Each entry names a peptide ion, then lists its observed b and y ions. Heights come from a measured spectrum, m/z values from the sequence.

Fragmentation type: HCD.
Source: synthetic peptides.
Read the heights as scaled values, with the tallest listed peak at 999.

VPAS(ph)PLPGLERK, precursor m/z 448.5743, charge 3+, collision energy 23
<peaks>
m/z 147.113 (I 46) <y1>
m/z 152.111 (I 23) <y2++>
m/z 197.128 (I 70) <b2>
m/z 303.214 (I 23) <y2>
m/z 350.211 (I 999) <y6++>
m/z 432.257 (I 70) <y3>
m/z 435.164 (I 46) <b4>
m/z 455.279 (I 163) <y8++>
m/z 538.779 (I 46) <y9++>
m/z 545.341 (I 46) <y4>
m/z 602.362 (I 186) <y5>
m/z 622.824 (I 767) <y11++>
m/z 645.301 (I 302) <b6>
m/z 699.415 (I 627) <y6>
m/z 799.375 (I 46) <b8>
m/z 909.552 (I 23) <y8>
</peaks>

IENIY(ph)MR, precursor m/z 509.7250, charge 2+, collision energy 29
<peaks>
m/z 175.119 (I 50) <y1>
m/z 243.134 (I 290) <b2>
m/z 306.159 (I 70) <y2>
m/z 331.640 (I 30) <y4++>
m/z 357.177 (I 90) <b3>
m/z 388.662 (I 10) <y5++>
m/z 470.261 (I 20) <b4>
m/z 549.189 (I 320) <y3>
m/z 662.273 (I 190) <y4>
m/z 776.316 (I 999) <y5>
m/z 905.359 (I 280) <y6>
</peaks>

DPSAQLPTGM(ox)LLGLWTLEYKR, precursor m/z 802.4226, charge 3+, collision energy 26
<peaks>
m/z 175.119 (I 30) <y1>
m/z 213.087 (I 60) <b2>
m/z 300.119 (I 100) <b3>
m/z 371.156 (I 70) <b4>
m/z 466.277 (I 30) <y3>
m/z 498.269 (I 30) <y7++>
m/z 499.215 (I 230) <b5>
m/z 583.322 (I 30) <y9++>
m/z 595.320 (I 40) <y4>
m/z 612.299 (I 330) <b6>
m/z 639.864 (I 20) <y10++>
m/z 708.404 (I 40) <y5>
m/z 798.434 (I 30) <y13++>
m/z 809.452 (I 90) <y6>
m/z 848.958 (I 30) <y14++>
m/z 867.421 (I 10) <b9>
m/z 897.485 (I 999) <y15++>
m/z 954.027 (I 290) <y16++>
m/z 995.531 (I 120) <y7>
m/z 1014.456 (I 40) <b10>
m/z 1018.056 (I 170) <y17++>
m/z 1053.574 (I 70) <y18++>
m/z 1097.090 (I 70) <y19++>
m/z 1108.615 (I 30) <y8>
m/z 1127.540 (I 30) <b11>
m/z 1165.636 (I 150) <y9>
m/z 1278.720 (I 40) <y10>
m/z 1297.646 (I 10) <b13>
m/z 1391.805 (I 20) <y11>
</peaks>

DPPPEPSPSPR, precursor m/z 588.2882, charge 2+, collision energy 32
<peaks>
m/z 175.119 (I 10) <y1>
m/z 213.087 (I 160) <b2>
m/z 310.140 (I 100) <b3>
m/z 320.674 (I 30) <y6++>
m/z 433.722 (I 70) <y8++>
m/z 456.257 (I 30) <y4>
m/z 482.248 (I 999) <y9++>
m/z 530.775 (I 90) <y10++>
m/z 536.235 (I 20) <b5>
m/z 543.289 (I 10) <y5>
m/z 640.341 (I 300) <y6>
m/z 769.384 (I 50) <y7>
m/z 866.437 (I 410) <y8>
m/z 963.489 (I 450) <y9>
</peaks>

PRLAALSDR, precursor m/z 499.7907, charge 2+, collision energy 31
<peaks>
m/z 175.119 (I 999) <y1>
m/z 254.161 (I 357) <b2>
m/z 451.264 (I 143) <y8++>
m/z 490.262 (I 143) <y4>
m/z 509.319 (I 143) <b5>
m/z 561.299 (I 143) <y5>
m/z 622.404 (I 143) <b6>
m/z 632.336 (I 285) <y6>
m/z 709.436 (I 71) <b7>
m/z 745.420 (I 642) <y7>
m/z 824.462 (I 856) <b8>
</peaks>

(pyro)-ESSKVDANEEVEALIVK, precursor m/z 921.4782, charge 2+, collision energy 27
<peaks>
m/z 147.113 (I 380) <y1>
m/z 246.181 (I 889) <y2>
m/z 359.265 (I 480) <y3>
m/z 414.198 (I 330) <b4>
m/z 472.349 (I 200) <y4>
m/z 513.267 (I 999) <b5>
m/z 536.233 (I 70) <b10++>
m/z 543.386 (I 300) <y5>
m/z 585.767 (I 260) <b11++>
m/z 628.294 (I 549) <b6>
m/z 650.289 (I 639) <b12++>
m/z 672.429 (I 230) <y6>
m/z 685.807 (I 759) <b13++>
m/z 699.331 (I 280) <b7>
m/z 714.883 (I 10) <y13++>
m/z 742.349 (I 280) <b14++>
m/z 771.497 (I 150) <y7>
m/z 778.930 (I 120) <y14++>
m/z 798.891 (I 130) <b15++>
m/z 813.374 (I 110) <b8>
m/z 822.446 (I 100) <y15++>
m/z 848.425 (I 30) <b16++>
m/z 900.540 (I 220) <y8>
m/z 942.416 (I 130) <b9>
m/z 1029.583 (I 200) <y9>
m/z 1071.459 (I 180) <b10>
m/z 1143.626 (I 320) <y10>
m/z 1170.527 (I 140) <b11>
m/z 1214.663 (I 330) <y11>
m/z 1299.570 (I 130) <b12>
m/z 1329.690 (I 789) <y12>
m/z 1370.607 (I 320) <b13>
m/z 1428.758 (I 310) <y13>
m/z 1483.691 (I 310) <b14>
m/z 1596.775 (I 170) <b15>
m/z 1695.844 (I 50) <b16>
</peaks>

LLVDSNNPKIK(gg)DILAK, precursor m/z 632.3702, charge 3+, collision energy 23
<peaks>
m/z 227.175 (I 260) <b2>
m/z 326.244 (I 30) <b3>
m/z 441.271 (I 10) <b4>
m/z 570.361 (I 20) <y9++>
m/z 627.382 (I 20) <y10++>
m/z 684.404 (I 30) <y11++>
m/z 727.920 (I 120) <y12++>
m/z 785.433 (I 410) <y13++>
m/z 834.968 (I 999) <y14++>
m/z 891.510 (I 90) <y15++>
</peaks>

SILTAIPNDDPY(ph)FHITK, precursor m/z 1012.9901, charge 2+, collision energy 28
<peaks>
m/z 201.123 (I 60) <b2>
m/z 248.160 (I 20) <y2>
m/z 314.207 (I 50) <b3>
m/z 415.255 (I 60) <b4>
m/z 486.292 (I 220) <b5>
m/z 498.303 (I 40) <y4>
m/z 599.376 (I 90) <b6>
m/z 645.372 (I 10) <y5>
m/z 713.806 (I 230) <y11++>
m/z 770.348 (I 60) <y12++>
m/z 985.454 (I 320) <y7>
m/z 1100.481 (I 70) <y8>
m/z 1215.508 (I 40) <y9>
m/z 1426.604 (I 999) <y11>
m/z 1539.688 (I 60) <y12>
m/z 1610.725 (I 30) <y13>
</peaks>

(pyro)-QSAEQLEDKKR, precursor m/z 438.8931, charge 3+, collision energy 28
<peaks>
m/z 175.119 (I 170) <y1>
m/z 199.071 (I 220) <b2>
m/z 216.158 (I 210) <y3++>
m/z 270.108 (I 80) <b3>
m/z 273.672 (I 180) <y4++>
m/z 303.214 (I 100) <y2>
m/z 338.193 (I 250) <y5++>
m/z 394.735 (I 999) <y6++>
m/z 399.151 (I 160) <b4>
m/z 431.309 (I 170) <y3>
m/z 458.764 (I 849) <y7++>
m/z 523.285 (I 909) <y8++>
m/z 527.210 (I 50) <b5>
m/z 546.336 (I 180) <y4>
m/z 558.804 (I 589) <y9++>
m/z 602.320 (I 40) <y10++>
m/z 640.294 (I 20) <b6>
m/z 675.378 (I 170) <y5>
m/z 788.462 (I 100) <y6>
m/z 916.521 (I 10) <y7>
</peaks>

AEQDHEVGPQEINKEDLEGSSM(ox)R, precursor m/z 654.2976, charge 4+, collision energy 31
<peaks>
m/z 175.119 (I 60) <y1>
m/z 201.087 (I 200) <b2>
m/z 248.613 (I 60) <y4++>
m/z 277.124 (I 30) <y5++>
m/z 322.154 (I 40) <y2>
m/z 329.146 (I 30) <b3>
m/z 341.645 (I 20) <y6++>
m/z 355.641 (I 40) <b6++>
m/z 398.187 (I 20) <y7++>
m/z 405.175 (I 20) <b7++>
m/z 409.186 (I 160) <y3>
m/z 433.686 (I 30) <b8++>
m/z 444.173 (I 20) <b4>
m/z 482.212 (I 60) <b9++>
m/z 496.218 (I 160) <y4>
m/z 546.241 (I 110) <b10++>
m/z 553.240 (I 999) <y5>
m/z 581.231 (I 100) <b5>
m/z 583.609 (I 170) <y15+++>
m/z 584.269 (I 180) <y10++>
m/z 607.275 (I 20) <b16+++>
m/z 610.763 (I 140) <b11++>
m/z 641.291 (I 230) <y11++>
m/z 682.282 (I 460) <y6>
m/z 697.833 (I 240) <y12++>
m/z 710.274 (I 380) <b6>
m/z 724.339 (I 40) <y19+++>
m/z 762.354 (I 340) <y13++>
m/z 762.682 (I 20) <y20+++>
m/z 795.367 (I 140) <y7>
m/z 805.368 (I 40) <y21+++>
m/z 809.342 (I 569) <b7>
m/z 826.383 (I 120) <y14++>
m/z 852.895 (I 40) <b15++>
m/z 866.364 (I 739) <b8>
m/z 874.910 (I 60) <y15++>
m/z 903.420 (I 90) <y16++>
m/z 910.393 (I 599) <y8>
m/z 952.955 (I 70) <y17++>
m/z 963.417 (I 20) <b9>
m/z 966.950 (I 90) <b17++>
m/z 1031.472 (I 10) <b18++>
m/z 1039.436 (I 130) <y9>
m/z 1091.475 (I 60) <b10>
m/z 1167.531 (I 40) <y10>
m/z 1220.518 (I 90) <b11>
m/z 1281.574 (I 30) <y11>
m/z 1333.602 (I 60) <b12>
m/z 1447.645 (I 20) <b13>
</peaks>